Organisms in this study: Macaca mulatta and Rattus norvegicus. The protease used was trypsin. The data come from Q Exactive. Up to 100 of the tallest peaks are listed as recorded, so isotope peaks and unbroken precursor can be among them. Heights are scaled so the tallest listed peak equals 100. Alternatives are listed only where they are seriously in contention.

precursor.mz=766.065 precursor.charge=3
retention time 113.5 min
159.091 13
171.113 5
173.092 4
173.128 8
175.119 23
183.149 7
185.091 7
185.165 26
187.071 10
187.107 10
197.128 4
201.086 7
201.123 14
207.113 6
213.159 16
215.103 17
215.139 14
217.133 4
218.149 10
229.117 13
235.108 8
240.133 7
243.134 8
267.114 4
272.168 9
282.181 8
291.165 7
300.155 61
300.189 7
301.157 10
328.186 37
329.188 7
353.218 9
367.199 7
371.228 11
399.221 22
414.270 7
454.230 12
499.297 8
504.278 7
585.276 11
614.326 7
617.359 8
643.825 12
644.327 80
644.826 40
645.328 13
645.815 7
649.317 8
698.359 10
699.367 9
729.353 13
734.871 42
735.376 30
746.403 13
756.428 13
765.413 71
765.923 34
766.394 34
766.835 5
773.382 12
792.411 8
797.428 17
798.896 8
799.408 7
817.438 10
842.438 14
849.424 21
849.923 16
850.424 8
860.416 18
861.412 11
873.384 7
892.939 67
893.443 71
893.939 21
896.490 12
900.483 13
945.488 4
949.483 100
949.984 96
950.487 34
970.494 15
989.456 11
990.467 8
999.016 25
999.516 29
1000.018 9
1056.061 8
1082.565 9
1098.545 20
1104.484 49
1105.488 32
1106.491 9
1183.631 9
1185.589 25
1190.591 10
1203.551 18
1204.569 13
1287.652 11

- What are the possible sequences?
  ADLVLSTQPGREEGSPLELER
Confidence in the match: high

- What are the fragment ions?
  y_1 175.119, b_2 187.071, internal-VLS-H2O 282.181, b_3 300.155, internal-VLS 300.189, b_3 M+1 301.157, internal-DLV 328.186, internal-DLV M+1 329.188, a_4 371.228, b_4 399.221, y_11-NH3^2 649.317, y_13^2 734.871, y_13^2 M+1 735.376, y_6 756.428, y_14^2 798.896, y_15^2 849.424, y_15^2 M+1 849.923, y_15^2 M+2 850.424, y_16^2 892.939, y_16^2 M+1 893.443, y_16^2 M+2 893.939, y_8 900.483, y_17^2 949.483, y_17^2 M+1 949.984, y_17^2 M+2 950.487, y_18^2 999.016, y_18^2 M+1 999.516, y_18^2 M+2 1000.018